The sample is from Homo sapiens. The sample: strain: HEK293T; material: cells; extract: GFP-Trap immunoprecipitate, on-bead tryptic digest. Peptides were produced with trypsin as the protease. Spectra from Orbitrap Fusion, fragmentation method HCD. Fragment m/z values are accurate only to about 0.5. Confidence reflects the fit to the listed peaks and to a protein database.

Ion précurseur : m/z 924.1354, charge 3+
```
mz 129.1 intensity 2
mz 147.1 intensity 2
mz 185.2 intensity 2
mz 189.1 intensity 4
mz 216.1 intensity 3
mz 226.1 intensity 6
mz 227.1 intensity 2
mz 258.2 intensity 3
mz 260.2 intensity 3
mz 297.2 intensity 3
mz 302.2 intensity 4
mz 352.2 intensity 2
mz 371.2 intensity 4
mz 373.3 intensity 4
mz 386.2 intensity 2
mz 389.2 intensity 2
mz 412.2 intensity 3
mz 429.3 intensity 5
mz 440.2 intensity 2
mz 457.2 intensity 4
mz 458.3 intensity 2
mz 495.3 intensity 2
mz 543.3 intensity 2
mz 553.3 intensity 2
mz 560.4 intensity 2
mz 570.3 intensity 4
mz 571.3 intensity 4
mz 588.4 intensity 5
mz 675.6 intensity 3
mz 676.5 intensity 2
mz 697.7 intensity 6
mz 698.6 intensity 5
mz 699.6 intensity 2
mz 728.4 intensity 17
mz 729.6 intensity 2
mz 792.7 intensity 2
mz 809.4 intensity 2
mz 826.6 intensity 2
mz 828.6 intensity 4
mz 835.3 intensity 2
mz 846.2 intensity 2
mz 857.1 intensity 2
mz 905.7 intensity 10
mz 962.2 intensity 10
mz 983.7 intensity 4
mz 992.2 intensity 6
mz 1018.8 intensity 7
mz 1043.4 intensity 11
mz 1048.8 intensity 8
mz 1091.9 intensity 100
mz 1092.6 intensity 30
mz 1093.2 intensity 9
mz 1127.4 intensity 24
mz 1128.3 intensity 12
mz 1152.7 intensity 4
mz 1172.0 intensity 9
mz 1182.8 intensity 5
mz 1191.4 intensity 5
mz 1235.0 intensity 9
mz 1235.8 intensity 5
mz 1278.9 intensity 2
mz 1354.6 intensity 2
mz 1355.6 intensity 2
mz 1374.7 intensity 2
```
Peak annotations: 147.1 [y1 +K] | 260.2 [y2 +L] | 373.3 [y3 +L] | 828.6 [y7] | 1043.4 [y18 2+] | 1091.9 [y19 2+ +P] | 1127.4 [y20 2+ +A] | 1191.4 [y21 2+ +Q] | 1235.0 [y22 2+ +S] | 189.1 [b2 +MG] | 302.2 [b3 +L] | 389.2 [b4 +S] | 588.4 [b6 +QA] | 371.2 [b4-H2O] | 570.3 [b6-H2O]
Interpretation: MGLSQAPPVSWNGERESDVVQELLK with an M+1 precursor
P(correct): 90%
Modifications: none | Calculated mass: 2768.3803 Da